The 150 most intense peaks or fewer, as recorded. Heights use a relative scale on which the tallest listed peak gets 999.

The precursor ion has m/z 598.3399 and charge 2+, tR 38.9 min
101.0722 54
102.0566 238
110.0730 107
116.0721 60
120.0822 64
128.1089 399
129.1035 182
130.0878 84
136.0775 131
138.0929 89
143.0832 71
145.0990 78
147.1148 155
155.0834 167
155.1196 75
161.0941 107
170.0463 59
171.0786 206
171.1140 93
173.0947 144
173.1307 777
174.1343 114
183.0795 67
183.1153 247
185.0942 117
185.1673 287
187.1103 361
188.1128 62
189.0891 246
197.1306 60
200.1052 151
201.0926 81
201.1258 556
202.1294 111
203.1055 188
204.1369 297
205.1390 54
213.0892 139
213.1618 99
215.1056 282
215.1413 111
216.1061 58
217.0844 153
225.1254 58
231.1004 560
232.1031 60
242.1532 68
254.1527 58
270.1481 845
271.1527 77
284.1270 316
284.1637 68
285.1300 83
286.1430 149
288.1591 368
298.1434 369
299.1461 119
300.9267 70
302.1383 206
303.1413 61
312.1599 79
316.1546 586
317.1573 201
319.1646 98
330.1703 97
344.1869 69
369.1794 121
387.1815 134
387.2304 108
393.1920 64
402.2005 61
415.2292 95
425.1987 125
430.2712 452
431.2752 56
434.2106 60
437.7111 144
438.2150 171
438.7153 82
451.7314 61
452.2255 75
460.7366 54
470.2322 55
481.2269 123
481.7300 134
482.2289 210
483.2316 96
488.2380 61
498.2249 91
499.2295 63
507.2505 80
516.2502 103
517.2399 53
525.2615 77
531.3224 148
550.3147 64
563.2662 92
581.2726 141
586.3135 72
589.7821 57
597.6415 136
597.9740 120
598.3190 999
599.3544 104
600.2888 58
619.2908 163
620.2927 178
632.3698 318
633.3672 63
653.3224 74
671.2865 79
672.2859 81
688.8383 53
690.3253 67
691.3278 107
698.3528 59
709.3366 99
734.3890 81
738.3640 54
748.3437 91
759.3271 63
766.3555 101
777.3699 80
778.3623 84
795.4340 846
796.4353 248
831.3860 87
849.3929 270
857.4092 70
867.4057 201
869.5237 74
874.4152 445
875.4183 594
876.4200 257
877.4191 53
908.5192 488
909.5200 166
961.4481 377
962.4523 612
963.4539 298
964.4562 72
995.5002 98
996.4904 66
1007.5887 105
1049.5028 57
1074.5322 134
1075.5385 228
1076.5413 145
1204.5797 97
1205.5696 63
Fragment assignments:
y7: 795.43
b3-18: 270.15
y8: 908.52
y4: 430.27
b3: 288.16
y6: 632.37
y7 M+1: 796.44
b2: 189.09
b2-18: 171.08
y1-18: 129.10
y8 M+1: 909.52
y1: 147.11
internal-TPS: 286.14
y5: 531.32
Imm-Y: 136.08
a2: 161.09
y9: 1007.59
y1-17: 130.09
b3-18 M+1: 271.15
internal-PSV: 284.16
y6 M+1: 633.37
y4 M+1: 431.28
Best match: STVIYTTPSVK (99%)
Chemical formula: C54H90N12O18; Monoisotopic mass: 1194.6496 Da; Intensity explained: 22%; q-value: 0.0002; Measured neutral mass: 1194.665 Da
Likely also present: VTDVATEISPSAHYDGK, charge 3, m/z 597.30; its peaks: b2 201.13, y2 204.14, b3 316.15, y3 319.16, y4 482.23, y5 619.29, y6 690.33, y8 874.42, y9 961.45, y10 1074.53

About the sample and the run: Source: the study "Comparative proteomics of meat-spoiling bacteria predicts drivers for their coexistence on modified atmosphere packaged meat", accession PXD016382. The proteins underwent trypsin digestion. The measurements used Q Exactive HF-X as the mass spectrometer and HCD for fragmentation.